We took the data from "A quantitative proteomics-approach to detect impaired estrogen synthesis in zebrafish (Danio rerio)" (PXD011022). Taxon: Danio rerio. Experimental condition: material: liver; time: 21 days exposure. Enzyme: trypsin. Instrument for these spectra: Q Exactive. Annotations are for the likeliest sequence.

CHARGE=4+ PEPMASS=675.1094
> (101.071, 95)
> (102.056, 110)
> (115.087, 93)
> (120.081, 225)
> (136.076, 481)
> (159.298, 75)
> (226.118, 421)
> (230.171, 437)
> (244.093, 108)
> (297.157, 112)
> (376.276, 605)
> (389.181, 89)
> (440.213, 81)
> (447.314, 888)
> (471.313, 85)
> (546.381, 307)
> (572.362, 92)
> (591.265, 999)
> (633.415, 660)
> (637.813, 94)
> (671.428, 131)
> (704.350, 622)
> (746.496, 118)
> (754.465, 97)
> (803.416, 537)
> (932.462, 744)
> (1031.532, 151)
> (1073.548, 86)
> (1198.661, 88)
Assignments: Imm-Q 101.07; Imm-E 102.06; Imm-F 120.08; Imm-Y 136.08; internal PQ 226.12; cleaved tag 230.17; internal NE 244.09; internal APQ 297.16; y1 376.28; internal PQY 389.18; y2 447.31; y3 546.38; b3 591.27; y4 633.42; b4 704.35; y5 746.50; b5 803.42; b6 932.46; b7 1031.53
Rank 1: [TMT6plex]-DMDLVEVNEAFAPQYLSVAK[TMT6plex] (99%)
Molecular formula: C116[13C]8H195N25[15N]2O37S
Calculated monoisotopic mass: 2696.4137 Da
Mass error: -1.9 ppm
Matched intensity: 89%
Bonds covered: 10 of 19
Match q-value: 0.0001
Protein match: 3-ketoacyl-CoA thiolase, mitochondrial (acaa2, Q7ZVG1)
Location: 313-332
Organism: Danio rerio